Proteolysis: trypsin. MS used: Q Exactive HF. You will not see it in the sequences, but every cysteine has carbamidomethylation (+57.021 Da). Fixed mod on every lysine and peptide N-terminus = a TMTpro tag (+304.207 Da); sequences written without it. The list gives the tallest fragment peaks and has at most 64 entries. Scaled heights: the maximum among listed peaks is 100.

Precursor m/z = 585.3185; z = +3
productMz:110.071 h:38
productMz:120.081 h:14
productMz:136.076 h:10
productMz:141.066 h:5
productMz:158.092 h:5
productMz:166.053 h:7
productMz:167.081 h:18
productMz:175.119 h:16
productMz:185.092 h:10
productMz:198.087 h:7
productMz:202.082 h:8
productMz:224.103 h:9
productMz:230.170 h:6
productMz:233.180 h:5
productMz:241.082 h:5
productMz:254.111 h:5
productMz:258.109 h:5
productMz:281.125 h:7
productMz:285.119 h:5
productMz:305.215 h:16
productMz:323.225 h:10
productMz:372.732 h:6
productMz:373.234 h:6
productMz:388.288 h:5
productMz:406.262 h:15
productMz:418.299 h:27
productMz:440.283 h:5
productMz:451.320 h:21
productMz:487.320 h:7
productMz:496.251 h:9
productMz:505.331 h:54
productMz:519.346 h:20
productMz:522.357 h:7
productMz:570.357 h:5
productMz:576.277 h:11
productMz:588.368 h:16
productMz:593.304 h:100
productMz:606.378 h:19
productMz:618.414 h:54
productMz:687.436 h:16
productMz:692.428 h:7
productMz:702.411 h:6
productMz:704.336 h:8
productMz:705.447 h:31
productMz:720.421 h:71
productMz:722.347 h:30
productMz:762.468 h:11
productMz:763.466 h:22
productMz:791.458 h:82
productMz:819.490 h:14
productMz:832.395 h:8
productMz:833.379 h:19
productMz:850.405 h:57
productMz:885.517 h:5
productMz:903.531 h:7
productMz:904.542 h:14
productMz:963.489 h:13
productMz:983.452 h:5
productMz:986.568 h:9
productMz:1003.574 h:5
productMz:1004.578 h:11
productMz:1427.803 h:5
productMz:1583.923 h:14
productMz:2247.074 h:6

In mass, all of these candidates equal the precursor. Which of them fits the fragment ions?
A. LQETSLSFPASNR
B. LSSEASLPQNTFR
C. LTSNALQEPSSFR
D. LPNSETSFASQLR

Candidate C: LTSNALQEPSSFR. The b and y ion matches total 2 for A, 3 for B, 12 for C and 2 for D.

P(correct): 0.99
What each peak is: 120.081: imm F, 158.092: y1-NH3, 167.081: int(PS-H2O), 175.119: y1, 185.092: int(PS), 202.082: int(SN), 258.109: int(QE), 305.215: intact tag, 418.299: b1, 496.251: y4, 519.346: b2, 576.277: y5-NH3, 588.368: b3-H2O, 593.304: y5, 606.378: b3, 692.428: a4, 702.411: b4-H2O, 704.336: y6-H2O, 720.421: b4, 722.347: y6, 763.466: a5, 791.458: b5, 832.395: y7-H2O, 833.379: y7-NH3, 850.405: y7, 904.542: b6, 963.489: y8